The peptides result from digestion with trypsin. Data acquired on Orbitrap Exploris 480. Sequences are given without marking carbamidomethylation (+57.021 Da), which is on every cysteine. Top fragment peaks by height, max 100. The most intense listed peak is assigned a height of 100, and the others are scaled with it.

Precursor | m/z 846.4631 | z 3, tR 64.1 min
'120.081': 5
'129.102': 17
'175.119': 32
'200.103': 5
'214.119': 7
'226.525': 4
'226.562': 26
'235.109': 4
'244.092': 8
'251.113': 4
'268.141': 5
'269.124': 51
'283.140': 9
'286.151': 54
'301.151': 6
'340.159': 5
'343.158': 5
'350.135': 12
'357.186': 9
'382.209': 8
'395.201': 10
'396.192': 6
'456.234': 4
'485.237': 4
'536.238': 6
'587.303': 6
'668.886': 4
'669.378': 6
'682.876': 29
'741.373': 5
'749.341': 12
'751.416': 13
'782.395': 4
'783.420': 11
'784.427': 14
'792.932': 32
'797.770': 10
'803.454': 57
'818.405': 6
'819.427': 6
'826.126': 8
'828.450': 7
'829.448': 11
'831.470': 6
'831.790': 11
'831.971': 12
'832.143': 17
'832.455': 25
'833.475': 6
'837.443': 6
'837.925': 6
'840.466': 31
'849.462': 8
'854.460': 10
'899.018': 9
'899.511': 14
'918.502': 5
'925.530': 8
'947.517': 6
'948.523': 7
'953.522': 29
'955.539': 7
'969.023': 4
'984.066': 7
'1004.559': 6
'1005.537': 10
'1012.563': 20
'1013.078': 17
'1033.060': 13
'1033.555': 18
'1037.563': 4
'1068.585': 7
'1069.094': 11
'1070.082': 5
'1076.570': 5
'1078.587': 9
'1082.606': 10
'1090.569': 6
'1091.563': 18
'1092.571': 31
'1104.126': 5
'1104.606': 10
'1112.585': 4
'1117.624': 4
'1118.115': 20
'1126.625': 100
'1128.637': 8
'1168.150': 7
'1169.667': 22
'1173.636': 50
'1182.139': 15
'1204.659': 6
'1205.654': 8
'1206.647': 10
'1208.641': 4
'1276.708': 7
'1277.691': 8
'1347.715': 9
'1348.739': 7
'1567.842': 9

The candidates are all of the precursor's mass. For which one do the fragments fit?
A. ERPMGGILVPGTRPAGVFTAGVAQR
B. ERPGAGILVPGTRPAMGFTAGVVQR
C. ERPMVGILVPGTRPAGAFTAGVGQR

ERPMGGILVPGTRPAGVFTAGVAQR, candidate A. The matched b and y ions number 26 for A, 7 for B and 8 for C.

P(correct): 0.99
Fragment matches: 120.081 imm F | 175.119 y1 | 200.103 int. AQ | 268.141 b2-H2O | 269.124 b2-NH3 | 286.151 b2 | 357.186 y3-NH3 | 682.876 b13++ | 741.373 b7 | 751.416 y23+++ | 784.427 y16-NH3++ | 792.932 y16++ | 803.454 y24+++ | 833.475 y17-H2O++ | 837.443 b8-NH3 | 840.466 precursor-H2O+++ | 849.462 y8 | 854.460 b8 | 899.018 y18++ | 899.511 y18++ M+1 | 918.502 b18++ | 925.530 a9 | 948.523 y9 | 953.522 b9 | 955.539 y19++ | 969.023 b19++ | 984.066 y20++ | 1004.559 b20++ | 1005.537 y10 | 1012.563 y21++ | 1033.060 b21++ | 1033.555 b10-NH3 | 1069.094 y22-H2O++ | 1076.570 y11 | 1082.606 b22++ | 1090.569 b11-NH3 | 1117.624 y23-H2O++ | 1118.115 b23++ | 1126.625 y23++ | 1173.636 y12 | 1182.139 b24++ | 1204.659 y24++ | 1208.641 b12 | 1347.715 b13-NH3 | 1567.842 y16-NH3